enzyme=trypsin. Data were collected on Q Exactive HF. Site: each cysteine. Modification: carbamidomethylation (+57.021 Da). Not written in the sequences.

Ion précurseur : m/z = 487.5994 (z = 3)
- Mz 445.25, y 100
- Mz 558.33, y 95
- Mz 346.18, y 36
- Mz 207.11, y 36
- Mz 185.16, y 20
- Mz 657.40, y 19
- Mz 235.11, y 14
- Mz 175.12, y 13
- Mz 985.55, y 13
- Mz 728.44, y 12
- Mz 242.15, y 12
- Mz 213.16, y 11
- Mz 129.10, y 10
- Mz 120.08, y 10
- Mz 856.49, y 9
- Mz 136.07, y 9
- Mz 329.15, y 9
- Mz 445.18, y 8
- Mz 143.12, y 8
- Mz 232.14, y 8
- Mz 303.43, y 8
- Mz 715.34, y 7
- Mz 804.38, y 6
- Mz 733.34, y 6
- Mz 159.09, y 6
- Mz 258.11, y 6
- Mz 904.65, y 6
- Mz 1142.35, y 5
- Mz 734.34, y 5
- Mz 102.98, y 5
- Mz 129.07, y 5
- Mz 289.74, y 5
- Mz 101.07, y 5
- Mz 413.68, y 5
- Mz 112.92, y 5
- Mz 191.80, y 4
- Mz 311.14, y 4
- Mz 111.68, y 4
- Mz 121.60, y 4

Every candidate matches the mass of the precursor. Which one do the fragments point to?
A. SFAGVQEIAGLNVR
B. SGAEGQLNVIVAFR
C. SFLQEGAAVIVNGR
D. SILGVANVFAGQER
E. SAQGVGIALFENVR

Final answer: C, SFLQEGAAVIVNGR.

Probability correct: 0.99
Fragment matches: [(445.25, "y_4"), (558.33, "y_5"), (346.18, "y_3"), (207.11, "a_2"), (185.16, "int(VI-CO)"), (657.40, "y_6"), (235.11, "b_2"), (175.12, "y_1"), (985.55, "y_10"), (728.44, "y_7"), (242.15, "int(LQ)"), (213.16, "int(VI)"), (120.08, "imm. F"), (856.49, "y_9"), (329.15, "y_3-NH3"), (232.14, "y_2"), (715.34, "b_7-H2O"), (804.38, "b_8"), (733.34, "b_7"), (258.11, "int(QE)"), (129.07, "int(GA)"), (101.07, "imm. Q")]